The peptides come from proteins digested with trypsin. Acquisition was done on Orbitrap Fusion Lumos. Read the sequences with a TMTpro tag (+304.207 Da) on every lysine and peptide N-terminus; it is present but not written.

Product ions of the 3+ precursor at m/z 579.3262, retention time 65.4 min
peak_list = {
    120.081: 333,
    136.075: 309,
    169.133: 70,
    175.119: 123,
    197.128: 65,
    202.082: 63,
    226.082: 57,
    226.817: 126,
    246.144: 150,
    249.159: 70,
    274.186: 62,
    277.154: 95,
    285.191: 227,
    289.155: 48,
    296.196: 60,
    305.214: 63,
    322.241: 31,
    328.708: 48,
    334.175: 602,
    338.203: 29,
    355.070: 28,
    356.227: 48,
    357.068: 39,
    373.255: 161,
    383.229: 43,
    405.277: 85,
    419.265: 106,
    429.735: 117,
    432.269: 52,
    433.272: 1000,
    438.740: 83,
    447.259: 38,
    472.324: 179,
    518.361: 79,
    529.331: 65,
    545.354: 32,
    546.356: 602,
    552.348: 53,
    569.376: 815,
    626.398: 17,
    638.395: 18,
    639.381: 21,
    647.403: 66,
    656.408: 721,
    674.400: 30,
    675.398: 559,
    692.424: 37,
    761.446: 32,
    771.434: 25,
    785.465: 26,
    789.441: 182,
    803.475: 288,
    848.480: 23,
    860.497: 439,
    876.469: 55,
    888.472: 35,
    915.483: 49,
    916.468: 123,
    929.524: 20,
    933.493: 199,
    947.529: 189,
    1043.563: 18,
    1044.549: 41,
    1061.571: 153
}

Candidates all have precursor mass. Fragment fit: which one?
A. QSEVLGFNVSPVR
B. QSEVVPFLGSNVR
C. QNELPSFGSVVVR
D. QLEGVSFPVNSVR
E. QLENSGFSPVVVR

QLENSGFSPVVVR, option E.

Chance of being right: 99%
Peak labels: 433.272 b(1) | 569.376 y(5) | 656.408 y(6) | 546.356 b(2) | 675.398 b(3) | 860.497 y(8) | 120.081 imm. F | 803.475 y(7) | 285.191 y(5)++ | 933.493 b(6) | 947.529 y(9) | 789.441 b(4) | 472.324 y(4) | 373.255 y(3) | 1061.571 y(10) | 916.468 b(6)-NH3 | 175.119 y(1) | 405.277 a(1) | 518.361 a(2) | 169.133 int(PV-CO) | 647.403 a(3) | 529.331 b(2)-NH3 | 197.128 int(PV) | 202.082 int(NS) | 305.214 cleaved tag | 274.186 y(2) | 296.196 int(PVV) | 876.469 b(5) | 552.348 y(5)-NH3 | 915.483 b(6)-H2O | 356.227 y(3)-NH3 | 328.708 y(6)++ | 383.229 int(SPVV) | 1044.549 y(10)-NH3 | 761.446 a(4) | 785.465 y(7)-H2O | 771.434 b(4)-H2O | 848.480 a(5) | 639.381 y(6)-NH3 | 929.524 y(9)-H2O | 1043.563 y(10)-H2O | 638.395 y(6)-H2O